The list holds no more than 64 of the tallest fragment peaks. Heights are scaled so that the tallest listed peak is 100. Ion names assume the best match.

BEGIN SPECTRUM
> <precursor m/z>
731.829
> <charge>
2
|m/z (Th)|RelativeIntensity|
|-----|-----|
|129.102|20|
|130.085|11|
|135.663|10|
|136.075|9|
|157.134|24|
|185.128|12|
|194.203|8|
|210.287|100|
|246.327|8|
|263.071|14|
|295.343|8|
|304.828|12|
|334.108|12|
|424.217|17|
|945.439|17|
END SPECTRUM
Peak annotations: 424.22 (y3 +YNK); 945.44 (y8); 185.13 (b2 +LA); 129.10 (y1-H2O); 130.09 (y1-NH3); 157.13 (a2); 334.11 (internal AM[+15.9949]D); 136.08 (Imm-Y)
Candidate: LAM[+15.9949]DAASSEFYNK
P(correct): 90%
PTMs: oxidation on M3
Formula: C63H95N15O23S
Calculated monoisotopic mass: 1461.6446 Da
Bond coverage: 3 of 12
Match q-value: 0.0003
Organism: Bacillus subtilis

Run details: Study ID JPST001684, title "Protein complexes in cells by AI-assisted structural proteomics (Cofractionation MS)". Source organism: Bacillus subtilis subsp. subtilis str. 168. The study maps protein–protein interactions in Bacillus subtilis by combining in-cell crosslinking MS, co-fractionation MS and AlphaFold-Multimer structure prediction. In this co-fractionation dataset, lysates of cells crosslinked in vivo with DSSO and of untreated cells (three replicates each) were separated by size exclusion chromatography and fractions analysed by label-free LC-MS/MS to compare co-elution profiles. Conditions of this sample: strain: 168. Cleavage enzyme: trypsin. The measurements were made on Q Exactive.